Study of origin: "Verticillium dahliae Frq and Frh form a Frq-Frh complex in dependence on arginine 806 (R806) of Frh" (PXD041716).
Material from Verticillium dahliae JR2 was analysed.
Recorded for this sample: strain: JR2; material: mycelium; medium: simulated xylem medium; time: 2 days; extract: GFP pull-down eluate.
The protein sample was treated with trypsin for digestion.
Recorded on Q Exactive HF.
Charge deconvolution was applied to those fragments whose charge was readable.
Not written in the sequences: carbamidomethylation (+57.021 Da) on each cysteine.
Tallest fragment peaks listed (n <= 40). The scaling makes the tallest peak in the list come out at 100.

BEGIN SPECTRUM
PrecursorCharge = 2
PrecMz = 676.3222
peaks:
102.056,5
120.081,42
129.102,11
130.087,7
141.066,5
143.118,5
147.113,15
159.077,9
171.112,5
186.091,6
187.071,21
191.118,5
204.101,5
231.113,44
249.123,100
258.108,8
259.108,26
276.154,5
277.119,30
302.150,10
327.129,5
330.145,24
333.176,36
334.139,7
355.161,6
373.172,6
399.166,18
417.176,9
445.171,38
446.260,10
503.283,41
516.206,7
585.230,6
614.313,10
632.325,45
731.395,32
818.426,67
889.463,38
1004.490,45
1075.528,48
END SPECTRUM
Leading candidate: EFADASVEGLGEK (0.99)
Modifications: none
Chemical formula: C58H90N14O23
Monoisotopic mass: 1350.6303 Da
Matched intensity: 87%
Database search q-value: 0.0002
Organism: Verticillium dahliae
Precursor neutral mass: 1350.630 Da
Order taken from the database: E1-F2
Interpreted peaks: 102.056 is a1 | 120.081 is imm F | 129.102 is y1-H2O | 130.087 is y1-NH3 | 141.066 is internal AS-H2O | 143.118 is internal GL-CO | 147.113 is y1 | 159.077 is internal AS | 171.112 is internal GL | 187.071 is internal AD | 249.123 is a2 | 258.108 is internal ADA | 259.108 is b2-H2O | 276.154 is y2 | 277.119 is b2 | 330.145 is b3-H2O | 333.176 is y3 | 334.139 is internal FAD | 373.172 is internal DASV | 445.171 is b4-H2O | 446.260 is y4 | 503.283 is y5 | 516.206 is b5-H2O | 614.313 is y6-H2O | 632.325 is y6 | 731.395 is y7 | 818.426 is y8 | 889.463 is y9 | 1004.490 is y10 | 1075.528 is y11